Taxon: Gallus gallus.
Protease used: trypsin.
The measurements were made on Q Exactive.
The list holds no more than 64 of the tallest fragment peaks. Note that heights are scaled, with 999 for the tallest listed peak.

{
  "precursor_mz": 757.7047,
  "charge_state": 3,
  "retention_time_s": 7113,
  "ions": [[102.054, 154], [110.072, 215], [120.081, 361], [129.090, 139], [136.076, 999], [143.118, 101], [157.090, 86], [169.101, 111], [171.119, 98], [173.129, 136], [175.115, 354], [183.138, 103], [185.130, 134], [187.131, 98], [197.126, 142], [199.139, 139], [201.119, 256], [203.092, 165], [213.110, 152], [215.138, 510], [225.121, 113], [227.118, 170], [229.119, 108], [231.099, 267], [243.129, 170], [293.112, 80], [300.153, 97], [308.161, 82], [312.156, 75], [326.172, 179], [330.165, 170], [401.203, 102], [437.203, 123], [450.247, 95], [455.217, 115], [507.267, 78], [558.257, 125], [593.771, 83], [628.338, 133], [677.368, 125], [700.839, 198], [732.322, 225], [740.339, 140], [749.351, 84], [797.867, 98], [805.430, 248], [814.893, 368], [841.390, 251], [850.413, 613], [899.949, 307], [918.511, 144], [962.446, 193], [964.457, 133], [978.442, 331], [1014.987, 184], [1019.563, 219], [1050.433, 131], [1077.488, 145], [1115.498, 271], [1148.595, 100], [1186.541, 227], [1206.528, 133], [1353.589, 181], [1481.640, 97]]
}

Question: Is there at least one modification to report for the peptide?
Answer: None to report.

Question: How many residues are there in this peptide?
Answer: Residues: 20.

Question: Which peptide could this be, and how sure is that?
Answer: ELTEVALDTIAHHTSFEAMR
Reliability: 0.99

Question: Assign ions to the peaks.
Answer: 102.054 is a1; 110.072 is imm H; 120.081 is imm F; 215.138 is a2; 225.121 is b2-H2O; 229.119 is internal EV; 231.099 is internal TE; 243.129 is b2; 300.153 is internal EVA; 312.156 is internal TEV-H2O; 326.172 is b3-H2O; 330.165 is internal TEV; 401.203 is internal TEVA; 455.217 is b4-H2O; 558.257 is y9 2+; 593.771 is y10 2+; 700.839 is y12 2+; 740.339 is y6; 749.351 is y13-H2O 2+; 814.893 is y14 2+; 841.390 is y7; 850.413 is y15 2+; 899.949 is y16 2+; 964.457 is y17 2+; 978.442 is y8; 1014.987 is y18 2+; 1115.498 is y9; 1186.541 is y10

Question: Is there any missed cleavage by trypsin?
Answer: No missed cleavages.

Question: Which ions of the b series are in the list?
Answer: b2.

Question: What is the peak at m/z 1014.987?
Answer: It is y18 2+ at m/z 1014.987: the last 18 residues (TEVALDTIAHHTSFEAMR), charge 2+.